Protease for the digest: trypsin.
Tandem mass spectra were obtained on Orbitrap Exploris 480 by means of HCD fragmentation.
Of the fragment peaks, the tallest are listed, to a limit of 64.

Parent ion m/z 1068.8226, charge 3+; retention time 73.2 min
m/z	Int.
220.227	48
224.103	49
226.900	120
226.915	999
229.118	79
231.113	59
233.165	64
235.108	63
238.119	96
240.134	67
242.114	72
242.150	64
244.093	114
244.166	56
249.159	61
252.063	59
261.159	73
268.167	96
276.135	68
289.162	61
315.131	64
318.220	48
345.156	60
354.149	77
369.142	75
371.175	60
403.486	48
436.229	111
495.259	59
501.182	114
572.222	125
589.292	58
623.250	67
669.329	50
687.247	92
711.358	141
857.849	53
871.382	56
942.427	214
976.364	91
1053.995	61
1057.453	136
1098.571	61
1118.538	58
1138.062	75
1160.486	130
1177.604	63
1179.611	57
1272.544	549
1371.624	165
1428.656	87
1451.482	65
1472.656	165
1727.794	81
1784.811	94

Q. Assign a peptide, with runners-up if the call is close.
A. C(+57.02)PIMADQC(+57.02)IALFGPSATVSQDAC(+57.02)FQFNR
How sure: high

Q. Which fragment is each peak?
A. int GPS-18 (224.10); int GPS (242.11); y2 (289.16); int ADQ (315.13); int C(+57.02)IA (345.16); b3 (371.18); y3 (436.23); y5 (711.36); y6 (871.38); y7 (942.43); b8 (976.36); y8 (1057.45); b10 (1160.49); y10 (1272.54); y11 (1371.62); y12 (1472.66); y15 (1727.79); y16 (1784.81)